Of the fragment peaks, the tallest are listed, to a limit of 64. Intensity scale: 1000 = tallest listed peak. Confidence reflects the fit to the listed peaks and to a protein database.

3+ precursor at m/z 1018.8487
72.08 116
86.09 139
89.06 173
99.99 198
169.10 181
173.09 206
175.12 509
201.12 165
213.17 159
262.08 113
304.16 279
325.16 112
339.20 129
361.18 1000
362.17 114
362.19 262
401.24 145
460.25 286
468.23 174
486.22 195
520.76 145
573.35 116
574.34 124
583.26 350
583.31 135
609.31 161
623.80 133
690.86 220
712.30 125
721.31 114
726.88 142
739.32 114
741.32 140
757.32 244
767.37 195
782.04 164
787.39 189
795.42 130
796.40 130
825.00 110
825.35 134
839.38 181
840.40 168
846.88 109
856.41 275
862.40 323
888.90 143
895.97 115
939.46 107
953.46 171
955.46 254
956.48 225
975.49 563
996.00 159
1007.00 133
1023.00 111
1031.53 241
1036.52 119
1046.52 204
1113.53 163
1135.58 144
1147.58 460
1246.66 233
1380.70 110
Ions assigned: 175.12: y(1), 304.16: y(2), 361.18: y(3), 460.25: y(4), 573.35: y(5), 862.40: y(7), 975.49: y(8), 1046.52: y(9), 1147.58: y(10), 1246.66: y(11), 1007.00: y(19)(2+), 757.32: b(7), 856.41: b(8), 955.46: b(9), 1113.53: b(11), 1380.70: b(14), 739.32: b(7)-H2O, 839.38: b(8)-NH3, 169.10: internal AP, 201.12: internal VT, 72.08: imm V, 86.09: imm L/I
Likeliest peptide: IEEGDNVVVSAPAVAEDLVTAIC[+57.0215]ELVGER, probability 99%
Monoisotopic mass: 3053.5227 Da
Error: +0.5 ppm
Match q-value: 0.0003
Species: Haloferax mediterranei
Observed mass: 3053.524 Da
Order taken from the database: I1-V7, P12-V14, A15-L18, C23-E24

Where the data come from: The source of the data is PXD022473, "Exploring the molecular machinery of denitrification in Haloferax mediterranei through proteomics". Material from Haloferax mediterranei ATCC 33500 was analysed. Experimental condition: strain: R-4 (ATCC 33500); material: membrane fraction (detergent micelles); genotype: wild type; treatment: anaerobic with 50 mM nitrate (denitrifying); time: 6 days anaerobic incubation; medium: 20% salt water with 0.5% yeast extract; extract: Triton X-100 solubilised membrane proteins; method: reversed-phase peptide LC, positive ESI QTOF, Auto MS/MS. The enzyme used for digestion was trypsin. Fragmented using CID.